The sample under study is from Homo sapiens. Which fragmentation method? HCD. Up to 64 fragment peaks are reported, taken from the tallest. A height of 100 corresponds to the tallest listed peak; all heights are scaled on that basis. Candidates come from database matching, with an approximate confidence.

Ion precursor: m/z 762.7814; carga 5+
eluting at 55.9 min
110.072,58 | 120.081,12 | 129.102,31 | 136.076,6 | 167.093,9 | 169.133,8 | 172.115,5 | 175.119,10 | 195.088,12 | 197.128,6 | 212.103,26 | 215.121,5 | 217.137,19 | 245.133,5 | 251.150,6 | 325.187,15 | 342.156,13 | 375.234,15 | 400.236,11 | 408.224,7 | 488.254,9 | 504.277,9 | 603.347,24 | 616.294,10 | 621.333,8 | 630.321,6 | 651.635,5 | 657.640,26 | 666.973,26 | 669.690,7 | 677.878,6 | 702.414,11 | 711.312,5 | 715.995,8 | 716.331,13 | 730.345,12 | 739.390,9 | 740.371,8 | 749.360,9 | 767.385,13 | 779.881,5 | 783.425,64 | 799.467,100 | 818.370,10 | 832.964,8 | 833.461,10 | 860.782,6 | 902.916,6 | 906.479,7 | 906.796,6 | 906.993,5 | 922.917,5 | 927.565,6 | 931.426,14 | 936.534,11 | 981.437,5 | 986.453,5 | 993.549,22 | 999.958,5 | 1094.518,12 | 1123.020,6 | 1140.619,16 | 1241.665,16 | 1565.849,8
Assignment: QMLDSGADYLHLDVMDGHFVPNITFGHPVVESLR (90%)
Modifications: none; Elemental formula: C170H257N45O51S2; Precursor mass error: +9.6 ppm; Intensity explained: 72%; Cleavages seen: 15 of 33; Source protein: Ribulose-phosphate 3-epimerase-like protein 1 (RPEL1, Q2QD12); Position in protein: 25-58; Species: Homo sapiens; Residues the ladder does not order: Q1-G17, P21-N22, S32-L33
Peak assignments: 799.467 y_7, 783.425 y_14 2+, 110.072 imm H, 666.973 b_18 3+, 212.103 int(PN), 603.347 y_5, 993.549 y_9, 217.137 int(ML-CO), 1140.619 y_10, 1241.665 y_11, 375.234 y_3, 325.187 int(PNI), 931.426 b_17 2+, 716.331 b_19 3+ 13C, 342.156 int(GHF), 195.088 int(GH), 120.081 imm F, 400.236 y_7 2+, 936.534 y_8, 702.414 y_6, 833.461 y_15 2+ 13C, 175.119 y_1, 167.093 int(GH-CO), 504.277 y_4, 715.995 b_19 3+, 1565.849 y_14, 169.133 int(VP-CO), 832.964 y_15 2+, 621.333 y_11 2+, 906.479 y_16 2+, 677.878 y_12 2+, 1123.020 b_20 2+, 197.128 int(VP), 136.076 imm Y, 251.150 int(LH), 630.321 int(PNITFG), 245.133 int(ML)